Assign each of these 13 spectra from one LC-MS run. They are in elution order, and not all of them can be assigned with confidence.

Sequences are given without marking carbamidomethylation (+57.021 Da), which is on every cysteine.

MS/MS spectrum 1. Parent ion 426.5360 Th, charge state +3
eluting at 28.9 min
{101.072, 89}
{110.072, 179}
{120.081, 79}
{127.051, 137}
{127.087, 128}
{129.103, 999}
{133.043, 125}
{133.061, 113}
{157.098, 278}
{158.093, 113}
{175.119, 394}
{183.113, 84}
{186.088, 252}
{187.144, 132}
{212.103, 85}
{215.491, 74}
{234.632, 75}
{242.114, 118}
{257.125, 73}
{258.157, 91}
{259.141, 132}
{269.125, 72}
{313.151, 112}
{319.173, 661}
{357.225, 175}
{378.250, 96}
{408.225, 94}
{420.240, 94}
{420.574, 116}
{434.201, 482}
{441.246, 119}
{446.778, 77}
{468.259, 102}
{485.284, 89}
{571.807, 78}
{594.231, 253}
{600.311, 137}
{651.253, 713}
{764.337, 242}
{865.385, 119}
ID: GVANATLGCN[+0.9840]GSR
Reliability: confident
Alternatives: nothing close
PTMs: deamidation on N10
Formula: C49H84N18O20S
Share of listed intensity explained: 62%
Residues whose order the peaks leave open: G1-V2, A3-A5, G11-S12
Explained peaks: 175.12 (y1 +R), 319.17 (y3 +GS), 434.20 (y4 +N[+0.9840]), 594.23 (y5 +C), 651.25 (y6 +G), 764.34 (y7 +L), 865.39 (y8 +T), 157.10 (b2 +GV), 158.09 (y1-NH3), 129.10 (a2), 186.09 (internal AN), 257.13 (internal ANA), 133.04 (immonium C(cam))

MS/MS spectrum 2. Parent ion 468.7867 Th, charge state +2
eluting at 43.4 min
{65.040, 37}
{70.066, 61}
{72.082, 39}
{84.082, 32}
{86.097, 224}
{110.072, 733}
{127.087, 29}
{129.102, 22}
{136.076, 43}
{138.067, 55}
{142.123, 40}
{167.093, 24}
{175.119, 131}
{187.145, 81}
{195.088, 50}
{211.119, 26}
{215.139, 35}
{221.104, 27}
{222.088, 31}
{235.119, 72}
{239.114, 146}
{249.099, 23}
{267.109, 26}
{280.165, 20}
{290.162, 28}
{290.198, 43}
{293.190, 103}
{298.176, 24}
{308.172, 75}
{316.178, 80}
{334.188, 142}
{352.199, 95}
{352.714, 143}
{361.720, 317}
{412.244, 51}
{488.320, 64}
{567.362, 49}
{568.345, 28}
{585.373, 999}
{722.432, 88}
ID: ITHPTVLR
Reliability: confident
Alternatives: nothing close
PTMs: none
Formula: C42H73N13O11
Share of listed intensity explained: 85%
Residues whose order the peaks leave open: T5-L7
Explained peaks: 175.12 (y1 +R), 488.32 (y4 +TVL), 585.37 (y5 +P), 293.19 (y5^2+), 722.43 (y6 +H), 361.72 (y6^2+), 412.24 (y7^2+ +T), 215.14 (b2 +IT), 352.20 (b3 +H), 567.36 (y5-H2O), 568.35 (y5-NH3), 352.71 (y6-H2O^2+), 334.19 (b3-H2O), 187.15 (a2), 211.12 (internal TH-CO), 221.10 (internal TH-H2O), 235.12 (internal HP), 239.11 (internal TH), 280.17 (internal PTV-H2O), 298.18 (internal PTV), 70.07 (immonium P), 72.08 (immonium V), 86.10 (immonium L/I), 110.07 (immonium H)

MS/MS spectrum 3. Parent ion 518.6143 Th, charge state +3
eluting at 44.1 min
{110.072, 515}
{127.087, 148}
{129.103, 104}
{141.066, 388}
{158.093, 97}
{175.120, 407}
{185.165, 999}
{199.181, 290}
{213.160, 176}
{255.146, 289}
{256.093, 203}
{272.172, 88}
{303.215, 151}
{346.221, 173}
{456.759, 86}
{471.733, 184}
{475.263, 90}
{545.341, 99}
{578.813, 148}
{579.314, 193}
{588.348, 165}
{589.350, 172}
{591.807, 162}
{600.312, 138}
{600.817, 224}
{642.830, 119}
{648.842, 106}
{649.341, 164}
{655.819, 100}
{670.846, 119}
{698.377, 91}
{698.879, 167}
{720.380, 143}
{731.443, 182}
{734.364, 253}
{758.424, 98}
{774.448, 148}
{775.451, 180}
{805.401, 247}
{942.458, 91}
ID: [+43.0058]-IIVDKHAGAISACR
Reliability: doubtful
Alternatives: nothing close
Explained peaks: 175.12 (y1 +R), 734.36 (y7), 805.40 (y8 +A), 942.46 (y9 +H), 471.73 (y9^2+), 642.83 (y12^2+ +VDK), 158.09 (y1-NH3), 129.10 (a1), 110.07 (immonium H)

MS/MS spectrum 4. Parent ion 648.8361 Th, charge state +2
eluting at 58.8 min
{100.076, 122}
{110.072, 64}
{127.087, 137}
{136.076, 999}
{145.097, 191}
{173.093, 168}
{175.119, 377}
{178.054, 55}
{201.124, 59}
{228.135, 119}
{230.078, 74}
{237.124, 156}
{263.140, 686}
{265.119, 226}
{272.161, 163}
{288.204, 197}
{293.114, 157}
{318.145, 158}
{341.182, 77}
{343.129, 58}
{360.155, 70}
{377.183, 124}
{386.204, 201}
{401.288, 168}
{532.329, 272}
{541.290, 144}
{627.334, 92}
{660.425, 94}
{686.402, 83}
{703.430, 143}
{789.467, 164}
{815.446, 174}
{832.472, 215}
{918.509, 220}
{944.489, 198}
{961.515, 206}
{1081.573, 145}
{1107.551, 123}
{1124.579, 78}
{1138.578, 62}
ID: ATYEEK[+43.0058]MLIR
Reliability: fairly confident
Alternatives: nothing close
PTMs: carbamylation on K6
Formula: C56H93N15O18S
Share of listed intensity explained: 59%
Protein match: UPF0210 protein MMP1427 (MMP1427, Q6LXC5)
Organism: Methanococcus maripaludis
Residues whose order the peaks leave open: A1-T2
Explained peaks: 175.12 (y1 +R), 288.20 (y2 +I), 401.29 (y3 +L), 532.33 (y4 +M), 703.43 (y5 +K[+43.0058]), 832.47 (y6 +E), 961.52 (y7 +E), 1124.58 (y8 +Y), 173.09 (b2 +AT), 686.40 (y5-NH3), 815.45 (y6-NH3), 944.49 (y7-NH3), 1107.55 (y8-NH3), 318.15 (b3-H2O), 145.10 (a2), 237.12 (internal TY-CO), 265.12 (internal TY), 293.11 (internal YE), 136.08 (immonium Y)

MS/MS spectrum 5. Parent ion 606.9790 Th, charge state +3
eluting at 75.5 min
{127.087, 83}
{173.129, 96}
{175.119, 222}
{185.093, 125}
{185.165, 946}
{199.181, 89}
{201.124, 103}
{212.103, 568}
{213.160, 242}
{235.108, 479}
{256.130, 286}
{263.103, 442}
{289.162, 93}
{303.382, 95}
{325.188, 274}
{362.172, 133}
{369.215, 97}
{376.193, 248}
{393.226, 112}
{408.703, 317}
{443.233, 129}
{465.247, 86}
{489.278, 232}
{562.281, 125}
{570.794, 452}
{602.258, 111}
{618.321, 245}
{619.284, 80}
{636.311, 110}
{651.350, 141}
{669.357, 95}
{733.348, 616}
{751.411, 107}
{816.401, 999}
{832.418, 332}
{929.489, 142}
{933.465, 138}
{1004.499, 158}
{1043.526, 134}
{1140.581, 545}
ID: SPAIAASAMATLDELSGGR with an M+1 precursor
Reliability: confident
Alternatives: nothing close
PTMs: none
Formula: C75H128N22O28S
Share of listed intensity explained: 24%
Protein match: 5,10-methylenetetrahydromethanopterin reductase (mer, A6VI45)
Organism: Methanococcus maripaludis
Residues whose order the peaks leave open: S1-P2, A5-A8, M9-L12
Explained peaks: 175.12 (y1 +R), 289.16 (y3 +GG), 376.19 (y4 +S), 489.28 (y5 +L), 618.32 (y6 +E), 733.35 (y7 +D), 185.09 (b2 +SP), 256.13 (b3 +A), 369.22 (b4 +I), 669.36 (b8), 651.35 (b8-H2O)

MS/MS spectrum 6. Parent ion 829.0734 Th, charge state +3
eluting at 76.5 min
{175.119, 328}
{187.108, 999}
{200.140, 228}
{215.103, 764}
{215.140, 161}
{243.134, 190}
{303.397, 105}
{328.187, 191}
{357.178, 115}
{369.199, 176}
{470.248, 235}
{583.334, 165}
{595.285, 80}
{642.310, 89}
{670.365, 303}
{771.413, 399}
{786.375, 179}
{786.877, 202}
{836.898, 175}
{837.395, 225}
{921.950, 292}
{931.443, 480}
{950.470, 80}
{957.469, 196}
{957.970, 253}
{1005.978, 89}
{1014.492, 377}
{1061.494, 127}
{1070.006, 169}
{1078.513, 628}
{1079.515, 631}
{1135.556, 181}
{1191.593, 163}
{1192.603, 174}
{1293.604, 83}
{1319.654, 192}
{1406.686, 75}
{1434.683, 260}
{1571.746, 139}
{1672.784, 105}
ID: DVLENAGLTHDQIFCTSLTGHR with an M+1 precursor
Reliability: confident
Alternatives: nothing close
PTMs: only the fixed ones
Formula: C105H166N32O36S
Share of listed intensity explained: 95%
Protein match: TIR domain-containing protein (MMJJ_05000, A0A2L1C996)
Organism: Methanococcus maripaludis
Residues whose order the peaks leave open: D1-V2, G7-L8, G20-H21
Explained peaks: 175.12 (y1 +R), 369.20 (y3 +GH), 470.25 (y4 +T), 583.33 (y5 +L), 670.37 (y6 +S), 771.41 (y7 +T), 931.44 (y8 +C), 1078.51 (y9 +F), 1191.59 (y10 +I), 1319.65 (y11 +Q), 1434.68 (y12 +D), 1571.75 (y13 +H), 786.38 (y13^2+), 1672.78 (y14 +T), 836.90 (y14^2+), 921.95 (y16^2+ +GL), 957.47 (y17^2+ +A), 1014.49 (y18^2+ +N), 1135.56 (y20^2+ +LE), 215.10 (b2 +DV), 328.19 (b3 +L), 642.31 (b6 +ENA), 1293.60 (b12), 1406.69 (b13 +I), 1061.49 (y9-NH3), 1005.98 (y18-NH3^2+), 1070.01 (y19-H2O^2+), 187.11 (a2), 215.14 (internal LT), 243.13 (internal LE), 357.18 (internal LEN), 786.88 (y13^2+ iso1), 837.40 (y14^2+ iso1), 957.97 (y17^2+ iso1), 1079.52 (y9 iso1), 1192.60 (y10 iso1)

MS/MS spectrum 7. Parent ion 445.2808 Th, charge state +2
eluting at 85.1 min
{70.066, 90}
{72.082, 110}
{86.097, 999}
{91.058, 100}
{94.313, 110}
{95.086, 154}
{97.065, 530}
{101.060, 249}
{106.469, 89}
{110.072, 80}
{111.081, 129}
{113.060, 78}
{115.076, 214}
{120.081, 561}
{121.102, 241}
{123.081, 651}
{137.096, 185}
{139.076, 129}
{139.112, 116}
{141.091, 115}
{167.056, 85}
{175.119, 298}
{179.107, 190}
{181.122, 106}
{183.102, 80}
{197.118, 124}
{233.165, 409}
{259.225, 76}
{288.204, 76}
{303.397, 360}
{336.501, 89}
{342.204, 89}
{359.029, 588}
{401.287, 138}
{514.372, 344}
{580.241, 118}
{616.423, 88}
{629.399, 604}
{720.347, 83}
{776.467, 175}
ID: LFDLLIR
Reliability: confident
Alternatives: nothing close
PTMs: none
Formula: C43H72N10O10
Share of listed intensity explained: 41%
Residues whose order the peaks leave open: none
Explained peaks: 175.12 (y1 +R), 288.20 (y2 +I), 401.29 (y3 +L), 514.37 (y4 +L), 629.40 (y5 +D), 776.47 (y6 +F), 233.17 (a2), 342.20 (internal DLL), 86.10 (immonium L/I), 120.08 (immonium F)

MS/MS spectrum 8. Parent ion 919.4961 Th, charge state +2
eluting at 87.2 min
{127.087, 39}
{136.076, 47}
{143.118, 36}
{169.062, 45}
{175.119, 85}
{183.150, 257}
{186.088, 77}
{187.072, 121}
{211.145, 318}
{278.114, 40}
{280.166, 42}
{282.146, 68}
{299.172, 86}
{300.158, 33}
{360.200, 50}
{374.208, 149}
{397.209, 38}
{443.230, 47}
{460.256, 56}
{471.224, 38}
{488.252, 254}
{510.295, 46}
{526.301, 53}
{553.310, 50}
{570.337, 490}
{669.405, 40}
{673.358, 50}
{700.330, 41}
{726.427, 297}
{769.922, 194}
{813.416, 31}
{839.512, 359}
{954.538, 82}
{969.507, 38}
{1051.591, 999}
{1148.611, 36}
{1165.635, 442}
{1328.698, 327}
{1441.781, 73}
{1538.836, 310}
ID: Q[+0.9840]GIPLYNPDIGVPLGQR
Reliability: confident
Alternatives: nothing close
PTMs: deamidation on Q1
Formula: C83H132N22O25
Share of listed intensity explained: 94%
Residues whose order the peaks leave open: Q1-G2, P13-L14, G15-Q16
Explained peaks: 175.12 (y1 +R), 360.20 (y3 +GQ), 570.34 (y5 +PL), 669.41 (y6 +V), 726.43 (y7 +G), 839.51 (y8 +I), 954.54 (y9 +D), 1051.59 (y10 +P), 526.30 (y10^2+), 1165.64 (y11 +N), 1328.70 (y12 +Y), 1441.78 (y13 +L), 1538.84 (y14 +P), 769.92 (y14^2+), 187.07 (b2 +Q[+0.9840]G), 300.16 (b3 +I), 397.21 (b4 +P), 510.30 (b5 +L), 673.36 (b6 +Y), 553.31 (y5-NH3), 1148.61 (y11-NH3), 169.06 (b2-H2O), 282.15 (b3-H2O), 183.15 (internal IP-CO), 186.09 (internal GQ), 211.15 (internal IP), 278.11 (internal YN), 299.17 (internal LGQ), 374.21 (internal PLY), 488.25 (internal PLYN), 700.33 (internal PLYNPD), 136.08 (immonium Y)

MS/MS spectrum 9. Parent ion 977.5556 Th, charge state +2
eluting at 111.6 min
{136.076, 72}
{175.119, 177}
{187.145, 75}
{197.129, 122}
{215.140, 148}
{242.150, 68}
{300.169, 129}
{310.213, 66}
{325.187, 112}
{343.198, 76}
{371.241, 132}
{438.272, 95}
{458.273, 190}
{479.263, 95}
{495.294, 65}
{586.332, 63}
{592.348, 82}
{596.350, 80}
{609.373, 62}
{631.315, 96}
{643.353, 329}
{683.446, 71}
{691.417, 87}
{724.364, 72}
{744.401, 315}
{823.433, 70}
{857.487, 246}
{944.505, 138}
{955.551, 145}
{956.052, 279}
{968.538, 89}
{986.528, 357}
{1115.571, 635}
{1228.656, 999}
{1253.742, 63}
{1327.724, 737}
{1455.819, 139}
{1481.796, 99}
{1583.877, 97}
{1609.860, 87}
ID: LTIGAK[+43.0058]VIEELTGQSPVR
Reliability: fairly confident
Alternatives: nothing close
PTMs: carbamylation on K6
Formula: C85H148N24O28
Share of listed intensity explained: 75%
Protein match: Large ribosomal subunit protein uL5 (rpl5, Q6LXE0)
Organism: Methanococcus maripaludis
Residues whose order the peaks leave open: L1-T2, I3-K6, P16-V17
Explained peaks: 175.12 (y1 +R), 371.24 (y3 +PV), 458.27 (y4 +S), 586.33 (y5 +Q), 643.35 (y6 +G), 744.40 (y7 +T), 857.49 (y8 +L), 986.53 (y9 +E), 1115.57 (y10 +E), 1228.66 (y11 +I), 1327.72 (y12 +V), 215.14 (b2 +LT), 1583.88 (b15), 1481.80 (y13-NH3), 1609.86 (y15-NH3), 197.13 (b2-H2O), 310.21 (b3-H2O), 438.27 (b5-H2O), 609.37 (b6-H2O), 187.15 (a2), 242.15 (internal IGA), 300.17 (internal GAK[+43.0058]), 343.20 (internal TIGA)

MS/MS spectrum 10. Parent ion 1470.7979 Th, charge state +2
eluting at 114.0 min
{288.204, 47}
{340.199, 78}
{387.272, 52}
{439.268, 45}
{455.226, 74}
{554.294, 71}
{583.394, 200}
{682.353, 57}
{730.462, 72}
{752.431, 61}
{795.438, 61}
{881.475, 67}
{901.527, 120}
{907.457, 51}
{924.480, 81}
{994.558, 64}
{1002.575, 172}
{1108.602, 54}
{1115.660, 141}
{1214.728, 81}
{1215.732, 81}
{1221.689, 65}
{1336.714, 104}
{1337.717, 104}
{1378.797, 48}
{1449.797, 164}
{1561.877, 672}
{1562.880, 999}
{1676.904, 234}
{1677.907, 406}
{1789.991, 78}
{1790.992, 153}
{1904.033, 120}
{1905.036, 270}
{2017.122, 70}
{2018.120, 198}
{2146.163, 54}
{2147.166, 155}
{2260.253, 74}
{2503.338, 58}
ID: VPAK[+43.0058]DQLELNIDPSYVITGNFPVVIR
Reliability: leaning
Alternatives: [+43.0058]-VPAKDQLELNIDPSYVITGNFPVVIR - doubtful
Protein match: 5-formaminoimidazole-4-carboxamide-1-(beta)-D-ribofuranosyl 5'-monophosphate synthetase (purP, A0A7J9PRA3)
Organism: Methanococcus maripaludis
Explained peaks under the best match: 288.20 (y2 +IR), 387.27 (y3 +V), 583.39 (y5 +PV), 730.46 (y6 +F), 901.53 (y8 +GN), 1002.58 (y9 +T), 1115.66 (y10 +I), 1214.73 (y11 +V), 1561.88 (y14 +PSY), 1676.90 (y15 +D), 1789.99 (y16 +I), 1904.03 (y17 +N), 2017.12 (y18 +L), 2146.16 (y19 +E), 439.27 (b4), 554.29 (b5 +D), 682.35 (b6 +Q), 795.44 (b7 +L), 924.48 (b8 +E), 907.46 (b8-NH3), 340.20 (internal PAK[+43.0058]), 455.23 (internal PAK[+43.0058]D), 1215.73 (y11 iso1), 1562.88 (y14 iso1), 1677.91 (y15 iso1), 1790.99 (y16 iso1), 1905.04 (y17 iso1)

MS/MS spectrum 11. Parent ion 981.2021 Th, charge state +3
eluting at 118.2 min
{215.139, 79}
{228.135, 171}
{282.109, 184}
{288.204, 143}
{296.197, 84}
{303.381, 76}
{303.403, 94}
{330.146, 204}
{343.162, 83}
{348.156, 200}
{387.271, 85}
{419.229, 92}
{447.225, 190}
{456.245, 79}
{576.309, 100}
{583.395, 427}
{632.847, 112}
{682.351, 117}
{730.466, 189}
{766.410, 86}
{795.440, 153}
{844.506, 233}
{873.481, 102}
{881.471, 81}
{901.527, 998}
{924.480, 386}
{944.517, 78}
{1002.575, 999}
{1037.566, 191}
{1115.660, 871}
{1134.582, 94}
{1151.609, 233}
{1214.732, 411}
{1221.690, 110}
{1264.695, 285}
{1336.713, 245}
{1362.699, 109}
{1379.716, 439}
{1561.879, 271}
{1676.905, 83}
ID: VPAK[+43.0058]DQLELDIDPSYVITGNFPVVIR
Reliability: leaning
Alternatives: [+43.0058]-VPAKDQLELDIDPSYVITGNFPVVIR - doubtful
Protein match: 5-formaminoimidazole-4-carboxamide-1-(beta)-D-ribofuranosyl 5'-monophosphate synthetase (purP, Q6LXH8)
Organism: Methanococcus maripaludis
Explained peaks under the best match: 288.20 (y2 +IR), 387.27 (y3 +V), 583.40 (y5 +PV), 730.47 (y6 +F), 844.51 (y7 +N), 901.53 (y8 +G), 1002.58 (y9 +T), 1115.66 (y10 +I), 1214.73 (y11 +V), 1561.88 (y14 +PSY), 1676.91 (y15 +D), 682.35 (b6), 795.44 (b7 +L), 924.48 (b8 +E), 1037.57 (b9 +L), 1134.58 (b10-H2O), 1362.70 (b12-H2O), 215.14 (internal IT), 296.20 (internal PVV), 330.15 (internal PSY-H2O), 348.16 (internal PSY), 447.23 (internal PSYV)

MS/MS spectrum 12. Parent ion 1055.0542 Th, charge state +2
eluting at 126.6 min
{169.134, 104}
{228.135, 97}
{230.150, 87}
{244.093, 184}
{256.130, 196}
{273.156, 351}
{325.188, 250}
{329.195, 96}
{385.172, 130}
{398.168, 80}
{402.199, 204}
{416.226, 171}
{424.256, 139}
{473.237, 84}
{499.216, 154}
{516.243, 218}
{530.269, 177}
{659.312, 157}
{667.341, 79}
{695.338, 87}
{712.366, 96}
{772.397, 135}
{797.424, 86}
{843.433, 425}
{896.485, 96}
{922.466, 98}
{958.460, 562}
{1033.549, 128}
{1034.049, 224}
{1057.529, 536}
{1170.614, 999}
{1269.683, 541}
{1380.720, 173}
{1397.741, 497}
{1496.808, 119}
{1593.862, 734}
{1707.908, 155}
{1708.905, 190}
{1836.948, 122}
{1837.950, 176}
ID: TK[+43.0058]ENPVQVLVDALENSGPR
Reliability: fairly confident
Alternatives: nothing close
PTMs: carbamylation on K2
Formula: C89H149N27O32
Share of listed intensity explained: 89%
Protein match: Small ribosomal subunit protein uS7 (rps7, Q6LXI3)
Organism: Methanococcus maripaludis
Residues whose order the peaks leave open: T1-K2, G17-R19
Explained peaks: 329.20 (y3 +GPR), 416.23 (y4 +S), 530.27 (y5 +N), 659.31 (y6 +E), 772.40 (y7 +L), 843.43 (y8 +A), 958.46 (y9 +D), 1057.53 (y10 +V), 1170.61 (y11 +L), 1269.68 (y12 +V), 1397.74 (y13 +Q), 1496.81 (y14 +V), 1593.86 (y15 +P), 1707.91 (y16 +N), 1836.95 (y17 +E), 273.16 (b2 +TK[+43.0058]), 402.20 (b3 +E), 516.24 (b4 +N), 712.37 (b6 +PV), 1380.72 (y13-NH3), 256.13 (b2-NH3), 385.17 (b3-NH3), 499.22 (b4-NH3), 695.34 (b6-NH3), 922.47 (b8-NH3), 228.14 (internal VQ), 244.09 (internal EN), 325.19 (internal PVQ), 424.26 (internal PVQV), 1708.91 (y16 iso1), 1837.95 (y17 iso1)

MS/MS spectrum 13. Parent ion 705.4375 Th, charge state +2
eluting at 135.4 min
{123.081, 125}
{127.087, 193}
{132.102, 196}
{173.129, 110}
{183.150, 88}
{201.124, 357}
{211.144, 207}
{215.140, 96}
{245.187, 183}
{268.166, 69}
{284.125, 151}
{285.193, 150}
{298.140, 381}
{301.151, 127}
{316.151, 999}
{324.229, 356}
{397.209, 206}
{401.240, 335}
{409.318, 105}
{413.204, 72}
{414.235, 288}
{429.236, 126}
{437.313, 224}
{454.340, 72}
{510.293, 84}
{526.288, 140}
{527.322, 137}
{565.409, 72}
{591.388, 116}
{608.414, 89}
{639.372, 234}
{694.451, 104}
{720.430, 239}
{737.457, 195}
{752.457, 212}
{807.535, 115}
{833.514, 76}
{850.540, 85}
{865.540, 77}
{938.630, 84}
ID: ISDIPLLLK[+43.0058]EII
Reliability: fairly confident
Alternatives: nothing close
PTMs: carbamylation on K9
Formula: C66H116N14O19
Share of listed intensity explained: 73%
Residues whose order the peaks leave open: I1-S2, K9-E10
Explained peaks: 132.10 (y1 +I), 245.19 (y2 +I), 201.12 (b2 +IS), 316.15 (b3 +D), 429.24 (b4 +I), 526.29 (b5 +P), 639.37 (b6 +L), 752.46 (b7 +L), 865.54 (b8 +L), 527.32 (y4-H2O), 298.14 (b3-H2O), 173.13 (a2), 401.24 (a4), 183.15 (internal IP-CO), 211.14 (internal IP), 285.19 (internal LK[+43.0058]), 301.15 (internal K[+43.0058]E), 324.23 (internal IPL), 413.20 (internal SDIP), 414.24 (internal LK[+43.0058]E), 437.31 (internal IPLL), 608.41 (internal PLLLK[+43.0058]), 737.46 (internal PLLLK[+43.0058]E)

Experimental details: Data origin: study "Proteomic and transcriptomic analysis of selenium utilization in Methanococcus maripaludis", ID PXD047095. Origin (species): Methanococcus maripaludis. Cell pellets lysed in urea/thiourea, reduced with DTT, alkylated with iodoacetamide, trypsin digested, ZipTip C18 desalted; nanoLC on Acclaim PepMap C18 with label-free DDA on a Q Exactive HF via NanoMate. Recorded for this sample: strain: JJ (DSM 2067); genome: CP026606; material: cells; medium: McSe medium. Proteolytic enzyme: trypsin. For these spectra the fragmentation method was HCD.